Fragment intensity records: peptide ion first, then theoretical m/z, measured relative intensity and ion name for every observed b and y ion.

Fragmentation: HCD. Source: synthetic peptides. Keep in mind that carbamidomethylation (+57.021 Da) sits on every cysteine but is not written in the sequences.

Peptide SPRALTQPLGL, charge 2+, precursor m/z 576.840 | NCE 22
132.1019; 0.02 [y1]
185.0921; 0.01 [b2]
189.1234; 0.11 [y2]
302.2074; 0.01 [y3]
341.1932; 0.01 [b3]
377.7140; 0.11 [b7^2]
399.2602; 0.75 [y4]
426.2403; 0.71 [b8^2]
482.7823; 0.55 [b9^2]
511.2931; 0.42 [b10^2]
525.3143; 0.06 [b5]
527.3188; 0.05 [y5]
626.3621; 0.07 [b6]
628.3665; 0.03 [y6]
741.4505; 0.01 [y7]
754.4206; 1.00 [b7]
812.4876; 0.01 [y8]
964.5574; 0.11 [b9]
968.5887; 0.01 [y9]
1021.5789; 0.05 [b10]

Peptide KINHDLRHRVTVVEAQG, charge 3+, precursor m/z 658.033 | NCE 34
204.0979; 0.14 [y2]
242.1863; 0.02 [b2]
608.3151; 0.32 [b5]
626.3495; 0.04 [y11^2]
682.8915; 0.30 [y12^2]
685.8918; 0.03 [b11^2]
735.4260; 0.15 [b12^2]
784.9603; 0.19 [b13^2]
849.4815; 1.00 [b14^2]
865.9559; 0.16 [y15^2]
877.5002; 0.04 [b7]
885.0001; 0.51 [b15^2]
922.4979; 0.10 [y16^2]

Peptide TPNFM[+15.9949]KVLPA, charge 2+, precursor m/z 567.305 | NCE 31
187.1077; 1.00 [y2]
199.1077; 0.06 [b2]
300.1918; 0.07 [y3]
417.7126; 0.04 [b7^2]
516.7809; 0.08 [y9^2]
735.3494; 0.06 [b6]
834.4178; 0.11 [b7]
947.5019; 0.24 [b8]